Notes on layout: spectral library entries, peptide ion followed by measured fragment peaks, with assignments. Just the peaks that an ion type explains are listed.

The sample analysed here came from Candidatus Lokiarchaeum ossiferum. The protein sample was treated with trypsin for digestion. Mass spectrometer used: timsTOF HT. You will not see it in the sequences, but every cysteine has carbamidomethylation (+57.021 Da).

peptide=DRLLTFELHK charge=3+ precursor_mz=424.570
255.108	11	b2-NH3
263.651	6	y4^2
272.134	12	b2
284.169	15	y2
385.215	29	b3
491.790	10	y8-H2O^2
498.302	100	b4
508.287	16	y4-H2O
526.302	5	y4
563.309	7	b9^2
578.852	5	y9^2
581.339	21	b5-H2O
599.353	43	b5
655.351	6	y5-H2O
673.371	55	y5
774.415	38	y6
857.448	5	b7-H2O
875.469	5	b7
Probability: 0.90

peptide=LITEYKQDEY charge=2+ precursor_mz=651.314
328.224	6	b3
373.133	8	internal-QDE
487.254	7	b8-H2O^2
501.228	12	internal-KQDE
594.783	8	y9^2
642.313	9	precursor-H2O^2
664.302	13	y5-H2O
682.307	15	y5
845.368	27	y6
974.411	25	y7
1075.461	100	y8
1120.546	7	b9
1188.536	10	y9
Probability: 0.99

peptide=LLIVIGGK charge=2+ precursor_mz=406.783
261.155	14	y3
473.304	39	y5
586.392	100	y6
699.477	22	y7
Probability: 0.95